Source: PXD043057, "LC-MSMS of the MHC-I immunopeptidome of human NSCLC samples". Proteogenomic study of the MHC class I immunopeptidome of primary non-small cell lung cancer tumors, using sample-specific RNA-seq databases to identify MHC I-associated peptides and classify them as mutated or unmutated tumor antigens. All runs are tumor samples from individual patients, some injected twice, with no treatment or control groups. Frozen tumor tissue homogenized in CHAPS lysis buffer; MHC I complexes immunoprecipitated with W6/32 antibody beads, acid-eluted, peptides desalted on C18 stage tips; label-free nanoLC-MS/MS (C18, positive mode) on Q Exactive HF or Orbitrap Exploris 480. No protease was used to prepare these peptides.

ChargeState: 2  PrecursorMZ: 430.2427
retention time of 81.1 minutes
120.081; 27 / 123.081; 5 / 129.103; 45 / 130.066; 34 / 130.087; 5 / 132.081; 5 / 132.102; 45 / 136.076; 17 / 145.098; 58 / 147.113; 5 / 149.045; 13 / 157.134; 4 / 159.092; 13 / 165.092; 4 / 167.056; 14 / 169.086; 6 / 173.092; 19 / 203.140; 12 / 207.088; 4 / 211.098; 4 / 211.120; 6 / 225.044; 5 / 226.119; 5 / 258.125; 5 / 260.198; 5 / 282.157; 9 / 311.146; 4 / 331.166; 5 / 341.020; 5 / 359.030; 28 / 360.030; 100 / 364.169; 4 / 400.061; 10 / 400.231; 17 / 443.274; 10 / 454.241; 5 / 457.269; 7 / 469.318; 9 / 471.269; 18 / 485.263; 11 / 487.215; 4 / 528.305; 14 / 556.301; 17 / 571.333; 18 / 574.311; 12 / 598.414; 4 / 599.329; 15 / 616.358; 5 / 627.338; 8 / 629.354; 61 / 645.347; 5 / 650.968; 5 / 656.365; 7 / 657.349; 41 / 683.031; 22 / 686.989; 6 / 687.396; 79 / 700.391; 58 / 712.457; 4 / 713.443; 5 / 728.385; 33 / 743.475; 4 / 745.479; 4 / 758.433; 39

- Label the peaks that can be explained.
  132.102	y1 +L
203.140	y2 +A
616.358	y5 +RAW
687.396	y6 +A
758.433	y7 +A
173.092	b2 +TA
400.231	b4 +AR
471.269	b5 +A
657.349	b6 +W
728.385	b7 +A
599.329	y5-NH3
226.119	b3-H2O
454.241	b5-NH3
145.098	a2
443.274	a5
629.354	a6
700.391	a7
485.263	int. ARAW
159.092	imm. W

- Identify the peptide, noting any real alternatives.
  TAARAWAL (secure)

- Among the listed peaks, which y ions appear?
  y1, y2, y5, y6 and y7.

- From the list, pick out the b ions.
  b2, b4, b5, b6 and b7.

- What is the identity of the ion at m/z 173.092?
  That peak, m/z 173.092, is b2: the first 2 residues (TA), charge 1+.